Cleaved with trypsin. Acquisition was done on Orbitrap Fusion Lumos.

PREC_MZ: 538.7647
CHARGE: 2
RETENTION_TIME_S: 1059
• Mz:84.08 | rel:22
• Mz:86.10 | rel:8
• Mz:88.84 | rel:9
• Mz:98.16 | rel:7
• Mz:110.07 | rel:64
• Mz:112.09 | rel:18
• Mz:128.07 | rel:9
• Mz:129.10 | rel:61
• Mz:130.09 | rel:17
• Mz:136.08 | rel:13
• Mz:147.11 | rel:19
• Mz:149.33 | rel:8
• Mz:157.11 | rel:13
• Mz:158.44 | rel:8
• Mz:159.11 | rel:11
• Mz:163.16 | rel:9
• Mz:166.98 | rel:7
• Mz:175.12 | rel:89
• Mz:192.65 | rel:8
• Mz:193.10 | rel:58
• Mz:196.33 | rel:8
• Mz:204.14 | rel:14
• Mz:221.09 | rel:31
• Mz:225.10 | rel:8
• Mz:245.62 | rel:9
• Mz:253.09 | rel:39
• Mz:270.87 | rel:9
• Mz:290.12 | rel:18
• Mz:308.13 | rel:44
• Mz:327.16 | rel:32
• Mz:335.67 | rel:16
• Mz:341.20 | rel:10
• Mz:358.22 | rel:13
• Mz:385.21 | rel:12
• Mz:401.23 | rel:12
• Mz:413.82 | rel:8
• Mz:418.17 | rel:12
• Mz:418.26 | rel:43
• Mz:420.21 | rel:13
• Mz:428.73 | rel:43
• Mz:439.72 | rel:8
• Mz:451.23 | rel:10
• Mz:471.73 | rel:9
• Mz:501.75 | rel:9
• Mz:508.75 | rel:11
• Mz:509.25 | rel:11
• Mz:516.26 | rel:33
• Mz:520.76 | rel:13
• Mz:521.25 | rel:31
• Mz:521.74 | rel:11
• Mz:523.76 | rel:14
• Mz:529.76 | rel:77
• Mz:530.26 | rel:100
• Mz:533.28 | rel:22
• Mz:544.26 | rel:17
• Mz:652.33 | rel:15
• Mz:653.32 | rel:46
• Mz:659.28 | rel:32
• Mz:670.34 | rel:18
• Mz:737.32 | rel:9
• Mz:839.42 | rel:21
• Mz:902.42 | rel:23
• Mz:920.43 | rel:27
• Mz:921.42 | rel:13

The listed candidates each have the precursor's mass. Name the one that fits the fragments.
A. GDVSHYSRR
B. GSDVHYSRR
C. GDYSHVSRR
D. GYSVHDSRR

D, sequence GYSVHDSRR. Totals of matched b and y ions: 4 for A, 4 for B, 4 for C and 12 for D.

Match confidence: 99%
Assigned peaks:
110.07	H immonium
112.09	R-NH3 immonium
136.08	Y immonium
157.11	y1-H2O+
175.12	y1+
193.10	a2+
221.09	b2+
225.10	int. HD-CO
253.09	int. HD
290.12	b3-H2O+
308.13	b3+
327.16	y5-NH3++
335.67	y5++
385.21	y6++
401.23	y3-NH3+
418.26	y3+
420.21	y7-NH3++
428.73	y7++
501.75	y8-NH3++
516.26	y4-NH3+
529.76	p-H2O++
530.26	p-NH3++
533.28	y4+
544.26	b5+
652.33	y5-H2O+
653.32	y5-NH3+
659.28	b6+
670.34	y5+
839.42	y7-NH3+
902.42	b8+